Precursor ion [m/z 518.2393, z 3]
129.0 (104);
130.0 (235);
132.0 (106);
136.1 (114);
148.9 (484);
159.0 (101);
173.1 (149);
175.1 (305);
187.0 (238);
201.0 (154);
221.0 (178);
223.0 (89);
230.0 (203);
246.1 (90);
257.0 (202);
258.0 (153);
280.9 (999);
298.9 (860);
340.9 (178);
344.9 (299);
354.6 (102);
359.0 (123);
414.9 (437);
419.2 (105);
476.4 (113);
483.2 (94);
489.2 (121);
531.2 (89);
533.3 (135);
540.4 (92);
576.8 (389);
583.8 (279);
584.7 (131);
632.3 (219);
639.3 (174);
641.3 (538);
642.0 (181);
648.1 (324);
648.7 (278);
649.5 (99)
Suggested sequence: EAGSGPPGGPGSESPNR, 0.50
Measured neutral mass: 1551.696 Da
What each peak is:
y1 175.1
y14^2 648.1
b2 201.0
b12^2 476.4
a3 230.0
a2 or b4^2 173.1

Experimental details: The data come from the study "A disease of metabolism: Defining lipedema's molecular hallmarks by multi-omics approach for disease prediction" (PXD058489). This sample is of Homo sapiens origin. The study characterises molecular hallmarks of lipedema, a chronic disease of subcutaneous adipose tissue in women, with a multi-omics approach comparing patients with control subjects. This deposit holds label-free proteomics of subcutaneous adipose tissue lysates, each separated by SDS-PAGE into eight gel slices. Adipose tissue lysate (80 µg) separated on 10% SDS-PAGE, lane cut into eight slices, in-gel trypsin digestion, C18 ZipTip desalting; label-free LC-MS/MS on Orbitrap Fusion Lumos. Sample details: run type: fraction series; material: subcutaneous adipose tissue; fraction: gel slice 1. Protease: trypsin. Measured on Orbitrap Fusion Lumos. Fragment masses are of low resolution, good to about 0.5 m/z.